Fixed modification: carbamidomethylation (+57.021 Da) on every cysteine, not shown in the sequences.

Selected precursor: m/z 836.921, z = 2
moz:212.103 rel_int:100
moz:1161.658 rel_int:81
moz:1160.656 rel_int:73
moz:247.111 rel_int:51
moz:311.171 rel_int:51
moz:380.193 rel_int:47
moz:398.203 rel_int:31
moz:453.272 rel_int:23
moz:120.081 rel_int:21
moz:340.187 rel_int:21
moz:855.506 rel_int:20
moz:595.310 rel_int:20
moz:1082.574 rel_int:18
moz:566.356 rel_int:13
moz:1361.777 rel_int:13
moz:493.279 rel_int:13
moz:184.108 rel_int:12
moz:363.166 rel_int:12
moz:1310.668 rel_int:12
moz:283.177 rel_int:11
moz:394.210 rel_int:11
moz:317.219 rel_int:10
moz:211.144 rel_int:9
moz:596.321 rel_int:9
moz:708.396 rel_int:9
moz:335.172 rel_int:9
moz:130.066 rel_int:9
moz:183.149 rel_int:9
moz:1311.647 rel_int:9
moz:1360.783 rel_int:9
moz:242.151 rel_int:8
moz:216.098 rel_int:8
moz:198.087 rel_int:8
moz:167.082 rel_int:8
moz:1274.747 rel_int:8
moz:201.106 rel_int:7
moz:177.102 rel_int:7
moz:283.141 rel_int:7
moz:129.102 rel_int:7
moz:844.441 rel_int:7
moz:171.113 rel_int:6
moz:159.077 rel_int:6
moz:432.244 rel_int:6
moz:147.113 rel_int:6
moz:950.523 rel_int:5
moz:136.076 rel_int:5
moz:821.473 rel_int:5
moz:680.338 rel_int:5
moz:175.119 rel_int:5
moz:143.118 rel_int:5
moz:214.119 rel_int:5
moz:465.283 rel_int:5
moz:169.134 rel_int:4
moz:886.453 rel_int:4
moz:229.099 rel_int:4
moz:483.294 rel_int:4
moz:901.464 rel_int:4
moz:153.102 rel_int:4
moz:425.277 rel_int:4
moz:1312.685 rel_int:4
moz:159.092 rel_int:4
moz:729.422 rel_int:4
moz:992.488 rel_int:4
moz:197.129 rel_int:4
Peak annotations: 147.113 = y_1; 886.453 = y_7; 1082.574 = y_9; 1310.668 = y_11; 159.077 = b_2; 216.098 = b_3; 363.166 = b_4; 129.102 = y_1-H2O; 198.087 = b_3-H2O; 335.172 = a_4; 120.081 = imm F
Possible sequences: {"ASGFPMPVFCFIATK": "very likely, 90%"}
Monoisotopic mass: 1671.8153 Da; Measured neutral mass: 1671.827 Da

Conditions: Proteolysis: trypsin. The spectra were recorded with HCD fragmentation.